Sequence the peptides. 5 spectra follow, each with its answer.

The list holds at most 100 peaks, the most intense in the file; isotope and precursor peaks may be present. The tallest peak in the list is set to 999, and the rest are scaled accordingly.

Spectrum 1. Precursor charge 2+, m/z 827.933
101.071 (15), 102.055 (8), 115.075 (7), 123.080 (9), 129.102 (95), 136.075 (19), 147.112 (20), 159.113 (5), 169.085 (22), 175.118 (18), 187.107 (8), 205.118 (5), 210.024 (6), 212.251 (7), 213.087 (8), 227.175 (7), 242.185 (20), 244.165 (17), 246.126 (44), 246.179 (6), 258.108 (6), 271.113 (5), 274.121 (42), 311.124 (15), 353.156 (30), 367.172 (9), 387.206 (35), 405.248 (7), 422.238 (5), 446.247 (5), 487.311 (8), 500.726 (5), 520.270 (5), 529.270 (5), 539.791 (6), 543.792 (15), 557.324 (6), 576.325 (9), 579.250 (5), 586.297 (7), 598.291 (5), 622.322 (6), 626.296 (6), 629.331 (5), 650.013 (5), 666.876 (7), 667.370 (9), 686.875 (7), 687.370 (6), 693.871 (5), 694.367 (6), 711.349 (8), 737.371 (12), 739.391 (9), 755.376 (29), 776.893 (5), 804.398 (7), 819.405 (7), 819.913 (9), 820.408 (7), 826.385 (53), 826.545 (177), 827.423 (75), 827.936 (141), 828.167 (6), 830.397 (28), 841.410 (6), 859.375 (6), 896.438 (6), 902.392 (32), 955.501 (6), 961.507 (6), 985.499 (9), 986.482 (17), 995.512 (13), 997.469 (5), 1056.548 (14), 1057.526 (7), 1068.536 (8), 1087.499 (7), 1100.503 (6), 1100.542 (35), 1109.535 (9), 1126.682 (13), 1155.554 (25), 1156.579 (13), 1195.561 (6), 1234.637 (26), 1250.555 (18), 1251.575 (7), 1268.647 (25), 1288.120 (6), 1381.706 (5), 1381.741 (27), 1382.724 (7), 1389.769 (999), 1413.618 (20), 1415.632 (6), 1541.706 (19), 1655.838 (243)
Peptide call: C(cam)ILLSNLSNTSHAPK
Confidence: 90%
Other contenders: none in contention
Observed mass: 1653.851 Da; Residues whose order the peaks leave open: C1-I2, L4-S5, N6-L7, S8-A13
Labelled peaks:
  147.112 y1
  244.165 y2
  841.410 y8
  1068.536 y10
  1268.647 y12
  1381.741 y13
  274.121 b2
  387.206 b3
  129.102 y1-H2O
  622.322 y6-H2O
  246.126 a2
  827.936 precursor++

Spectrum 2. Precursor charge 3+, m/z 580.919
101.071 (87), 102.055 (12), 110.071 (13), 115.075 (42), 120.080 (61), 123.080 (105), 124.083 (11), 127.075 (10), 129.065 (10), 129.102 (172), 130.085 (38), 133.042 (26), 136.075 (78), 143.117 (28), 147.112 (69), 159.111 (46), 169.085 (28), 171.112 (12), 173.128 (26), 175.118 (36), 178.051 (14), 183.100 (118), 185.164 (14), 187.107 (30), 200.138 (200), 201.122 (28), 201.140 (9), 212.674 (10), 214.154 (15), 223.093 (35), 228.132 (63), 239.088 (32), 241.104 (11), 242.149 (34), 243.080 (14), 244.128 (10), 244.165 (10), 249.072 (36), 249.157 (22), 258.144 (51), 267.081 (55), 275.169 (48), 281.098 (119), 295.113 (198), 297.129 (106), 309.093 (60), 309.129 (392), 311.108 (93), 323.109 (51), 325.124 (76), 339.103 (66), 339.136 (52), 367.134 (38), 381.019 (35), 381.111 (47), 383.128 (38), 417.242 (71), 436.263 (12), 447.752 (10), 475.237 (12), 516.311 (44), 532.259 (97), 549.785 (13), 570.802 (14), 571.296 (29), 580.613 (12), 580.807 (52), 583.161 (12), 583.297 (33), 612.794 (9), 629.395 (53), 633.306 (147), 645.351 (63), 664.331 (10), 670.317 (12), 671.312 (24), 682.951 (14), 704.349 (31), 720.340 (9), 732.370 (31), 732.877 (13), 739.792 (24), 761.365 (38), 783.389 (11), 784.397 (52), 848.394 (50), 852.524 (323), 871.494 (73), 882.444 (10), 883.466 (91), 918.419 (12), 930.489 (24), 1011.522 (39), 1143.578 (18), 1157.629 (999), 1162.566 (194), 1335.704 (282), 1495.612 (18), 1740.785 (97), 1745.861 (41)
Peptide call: NIQETC(cam)M(ox)SQTGWNR
Confidence: 90%
Other contenders: none in contention
Observed mass: 1739.735 Da; Residues whose order the peaks leave open: N1-I2, Q3-M7, W12-N13
Labelled peaks:
  175.118 y1
  475.237 y3
  532.259 y4
  633.306 y5
  761.365 y6
  848.394 y7
  228.132 b2
  200.138 a2
  101.071 imm(Q)
  102.055 imm(E)
  133.042 imm(C(cam))
  201.140 a2 isotope

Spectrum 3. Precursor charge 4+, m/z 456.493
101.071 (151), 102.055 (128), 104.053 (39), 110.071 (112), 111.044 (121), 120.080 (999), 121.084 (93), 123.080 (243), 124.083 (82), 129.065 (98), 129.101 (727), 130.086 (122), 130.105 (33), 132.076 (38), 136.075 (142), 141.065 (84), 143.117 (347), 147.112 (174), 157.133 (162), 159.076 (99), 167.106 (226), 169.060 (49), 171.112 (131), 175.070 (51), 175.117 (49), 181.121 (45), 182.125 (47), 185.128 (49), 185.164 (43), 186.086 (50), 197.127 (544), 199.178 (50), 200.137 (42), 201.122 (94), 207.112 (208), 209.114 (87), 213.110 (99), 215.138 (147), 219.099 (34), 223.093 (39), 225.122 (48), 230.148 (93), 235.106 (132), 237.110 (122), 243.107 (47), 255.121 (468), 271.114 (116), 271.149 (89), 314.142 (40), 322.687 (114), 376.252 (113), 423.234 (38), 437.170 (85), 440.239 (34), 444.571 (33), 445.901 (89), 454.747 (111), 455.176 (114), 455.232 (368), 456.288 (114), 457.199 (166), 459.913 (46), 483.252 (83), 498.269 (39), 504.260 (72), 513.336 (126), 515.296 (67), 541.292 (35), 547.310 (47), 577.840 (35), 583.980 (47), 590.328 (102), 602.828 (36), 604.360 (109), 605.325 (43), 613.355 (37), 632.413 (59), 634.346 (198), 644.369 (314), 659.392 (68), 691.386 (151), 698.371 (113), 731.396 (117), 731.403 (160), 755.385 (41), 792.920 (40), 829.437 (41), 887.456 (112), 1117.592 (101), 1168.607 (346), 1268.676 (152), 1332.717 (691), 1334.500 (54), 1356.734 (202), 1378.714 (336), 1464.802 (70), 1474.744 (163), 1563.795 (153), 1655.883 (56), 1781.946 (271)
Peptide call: ELANQVSKDFSDITKK
Confidence: 99%
Other contenders: none in contention
Observed mass: 1821.943 Da; Residues whose order the peaks leave open: E1-A3, K8-F10, D12-I13, T14-K15
Labelled peaks:
  147.112 y1
  376.252 y3
  604.360 y5
  691.386 y6
  541.292 y9++
  1168.607 y10
  634.346 y11++
  423.234 y11+++
  698.371 y12++
  755.385 y13++
  129.101 y1-H2O
  130.086 y1-NH3
  1378.714 y12-NH3
  1563.795 y14-NH3
  225.122 b2-H2O
  102.055 a1
  215.138 a2
  314.142 int ANQ
  101.071 imm(Q)
  120.080 imm(F)
  121.084 imm(F) isotope
  130.105 y1-H2O isotope

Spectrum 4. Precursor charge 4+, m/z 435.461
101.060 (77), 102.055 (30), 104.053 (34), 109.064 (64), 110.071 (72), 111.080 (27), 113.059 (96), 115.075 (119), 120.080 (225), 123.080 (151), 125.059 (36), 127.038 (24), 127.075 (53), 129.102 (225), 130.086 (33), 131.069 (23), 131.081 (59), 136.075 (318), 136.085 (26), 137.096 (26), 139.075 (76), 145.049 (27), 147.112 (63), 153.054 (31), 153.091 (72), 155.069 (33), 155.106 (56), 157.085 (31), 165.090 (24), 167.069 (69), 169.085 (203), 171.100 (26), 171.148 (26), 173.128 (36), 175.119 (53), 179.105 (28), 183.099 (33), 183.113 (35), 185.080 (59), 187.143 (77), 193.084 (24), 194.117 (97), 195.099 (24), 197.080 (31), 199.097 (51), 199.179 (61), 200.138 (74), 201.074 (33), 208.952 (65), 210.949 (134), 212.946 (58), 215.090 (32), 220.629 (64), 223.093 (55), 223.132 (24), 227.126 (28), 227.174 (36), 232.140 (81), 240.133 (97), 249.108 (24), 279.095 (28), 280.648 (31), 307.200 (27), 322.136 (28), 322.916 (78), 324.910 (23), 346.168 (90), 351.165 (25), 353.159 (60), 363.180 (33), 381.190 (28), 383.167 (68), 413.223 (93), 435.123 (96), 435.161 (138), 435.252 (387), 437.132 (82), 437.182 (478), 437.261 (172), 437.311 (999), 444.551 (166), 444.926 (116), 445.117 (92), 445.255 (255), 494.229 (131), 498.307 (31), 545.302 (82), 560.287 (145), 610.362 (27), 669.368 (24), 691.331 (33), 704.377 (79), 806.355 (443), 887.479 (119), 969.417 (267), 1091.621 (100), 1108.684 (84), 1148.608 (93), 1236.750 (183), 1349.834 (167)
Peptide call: EKEVGNLYDMFHTR
Confidence: 90%
Other contenders: none in contention
Observed mass: 1737.815 Da; Residues whose order the peaks leave open: E1-L7, H12-T13
Labelled peaks:
  175.119 y1
  413.223 y3
  560.287 y4
  280.648 y4++
  691.331 y5
  346.168 y5++
  806.355 y6
  969.417 y7
  240.133 b2-H2O
  102.055 a1
  104.053 imm(M)
  110.071 imm(H)
  120.080 imm(F)
  136.075 imm(Y)

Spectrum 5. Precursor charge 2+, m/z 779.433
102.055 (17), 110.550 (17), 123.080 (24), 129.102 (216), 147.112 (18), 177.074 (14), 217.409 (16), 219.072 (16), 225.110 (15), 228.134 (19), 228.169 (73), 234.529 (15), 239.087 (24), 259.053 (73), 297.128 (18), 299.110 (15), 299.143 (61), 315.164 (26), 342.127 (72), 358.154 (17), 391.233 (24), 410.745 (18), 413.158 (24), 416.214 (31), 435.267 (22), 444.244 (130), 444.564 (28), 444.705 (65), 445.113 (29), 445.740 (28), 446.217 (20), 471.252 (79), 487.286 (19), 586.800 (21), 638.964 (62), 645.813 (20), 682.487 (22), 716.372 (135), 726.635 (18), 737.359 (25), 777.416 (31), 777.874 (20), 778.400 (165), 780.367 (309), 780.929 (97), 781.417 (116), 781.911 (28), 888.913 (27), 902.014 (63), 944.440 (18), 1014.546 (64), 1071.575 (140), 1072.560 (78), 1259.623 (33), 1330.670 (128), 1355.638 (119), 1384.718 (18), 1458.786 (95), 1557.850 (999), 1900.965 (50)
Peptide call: VKASTPSQVNGITGAK
Confidence: 90%
Other contenders: none in contention
Observed mass: 1556.851 Da; Residues whose order the peaks leave open: A3-T5, P6-S7, Q8-A15
Labelled peaks:
  147.112 y1
  444.244 y9++
  1071.575 y11
  1330.670 y14
  1458.786 y15
  228.169 b2
  487.286 b5
  129.102 y1-H2O
  781.417 b8-H2O
  1557.850 precursor
  315.164 int SQV

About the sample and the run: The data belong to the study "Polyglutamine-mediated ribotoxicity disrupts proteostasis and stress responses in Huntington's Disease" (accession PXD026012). The study's record names Homo sapiens and Mus musculus. The study asks how polyglutamine-expanded huntingtin disrupts translation, leading to ribosome pausing, collisions and eIF5A depletion in Huntington's disease models. Proteomics was done on isolated polysomes, including RNase-digested polysomes, and on detergent-resistant aggregate fractions from HD mouse brain and cultured cells. The proteins underwent trypsin digestion. Fragments with a clear isotope pattern were recalculated as singly charged ions.